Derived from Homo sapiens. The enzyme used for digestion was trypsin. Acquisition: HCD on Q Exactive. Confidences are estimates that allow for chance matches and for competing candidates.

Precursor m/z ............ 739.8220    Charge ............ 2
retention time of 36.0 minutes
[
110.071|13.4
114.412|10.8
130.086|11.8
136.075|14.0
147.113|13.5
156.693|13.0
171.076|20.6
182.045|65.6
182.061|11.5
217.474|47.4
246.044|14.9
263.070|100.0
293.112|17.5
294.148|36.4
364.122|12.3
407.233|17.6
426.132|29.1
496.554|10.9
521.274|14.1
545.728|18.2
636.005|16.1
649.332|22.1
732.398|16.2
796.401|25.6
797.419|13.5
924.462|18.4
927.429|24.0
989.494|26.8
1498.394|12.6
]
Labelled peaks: b2 (263.070), y2 (294.148), b3 (426.132), y6 (796.401), y5 (649.332), y7 (924.462), y3 (407.233), int. YE (293.112), y6-64 (732.398), y4 (521.274), imm. Y (136.075), y1 (147.113), y1-17 (130.086)
Candidate: DM[Oxidation]YEQFQNIM[Oxidation]K (very high)
PTMs: oxidation on M2 and oxidation on M10 | Calculated monoisotopic mass: 1477.6218 Da | Error: +5.2 ppm | Explained intensity: 50% | Bond coverage: 9 of 10 | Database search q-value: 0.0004 | From protein: Signal recognition particle subunit SRP54 (SRP54, P61011) | Location: 331-341 | Species: Homo sapiens | Stretches of unproven order: D1-M2